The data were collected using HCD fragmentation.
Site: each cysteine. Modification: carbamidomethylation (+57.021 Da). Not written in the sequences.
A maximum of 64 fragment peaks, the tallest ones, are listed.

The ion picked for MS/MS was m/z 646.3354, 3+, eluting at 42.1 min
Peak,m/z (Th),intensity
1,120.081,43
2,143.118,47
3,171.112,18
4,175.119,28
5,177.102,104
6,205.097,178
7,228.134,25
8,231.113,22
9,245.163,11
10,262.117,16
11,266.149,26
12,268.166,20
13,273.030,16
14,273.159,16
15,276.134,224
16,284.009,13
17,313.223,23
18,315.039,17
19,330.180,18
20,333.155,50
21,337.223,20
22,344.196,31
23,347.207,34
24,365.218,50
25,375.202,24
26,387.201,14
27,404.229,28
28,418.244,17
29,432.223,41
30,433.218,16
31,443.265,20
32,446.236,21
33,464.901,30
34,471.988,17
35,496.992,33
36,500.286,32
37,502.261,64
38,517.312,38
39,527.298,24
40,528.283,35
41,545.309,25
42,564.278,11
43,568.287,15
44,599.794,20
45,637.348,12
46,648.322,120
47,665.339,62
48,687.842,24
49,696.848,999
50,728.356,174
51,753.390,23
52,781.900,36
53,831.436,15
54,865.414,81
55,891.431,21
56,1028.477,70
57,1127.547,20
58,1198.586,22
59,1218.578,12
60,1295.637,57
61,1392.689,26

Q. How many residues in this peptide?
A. Residue count: 18.

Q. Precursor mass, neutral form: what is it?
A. It comes to 1935.984 Da, via (m/z − 1.00728) × 3.

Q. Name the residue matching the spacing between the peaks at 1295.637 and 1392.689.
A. They sit 97.052 apart, and that matches proline (P) (residue mass 97.053).

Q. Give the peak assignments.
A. 120.081 (immonium F), 143.118 (int(AV-28)), 171.112 (int(AV)), 175.119 (y1), 177.102 (a2), 205.097 (b2), 228.134 (int(AVG)), 266.149 (int(PPA)), 268.166 (int(GIP)), 276.134 (b3), 347.207 (a4), 365.218 (int(GIPP)), 375.202 (b4), 387.201 (y3-18), 404.229 (a5), 432.223 (b5), 502.261 (y4), 517.312 (a6), 527.298 (b6-18), 528.283 (int(PPAVY)), 545.309 (b6), 564.278 (y9(2+)), 568.287 (int(PAVYH)), 599.794 (y10(2+)), 648.322 (y11(2+)), 665.339 (int(PPAVYH)), 687.842 (y12-18(2+)), 696.848 (y12(2+)), 728.356 (y6), 753.390 (y13(2+)), 781.900 (y14(2+)), 831.436 (y15(2+)), 865.414 (y7), 1028.477 (y8), 1127.547 (y9), 1198.586 (y10), 1295.637 (y11), 1392.689 (y12)

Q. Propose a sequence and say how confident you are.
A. GFAVGIPPAVYHPEPTER
Conf.: 99%
Other possibilities: none

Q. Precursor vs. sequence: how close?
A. Calculated m/z: 646.3354; error: 0.0 ppm.

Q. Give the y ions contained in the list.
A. y1, y4, y6, y7, y8, y9, y10, y11, y12, y13, y14 and y15.

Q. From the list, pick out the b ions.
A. b2, b3, b4, b5 and b6.

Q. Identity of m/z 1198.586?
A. The peak at m/z 1198.586 is y10: the last 10 residues (AVYHPEPTER), charge 1+.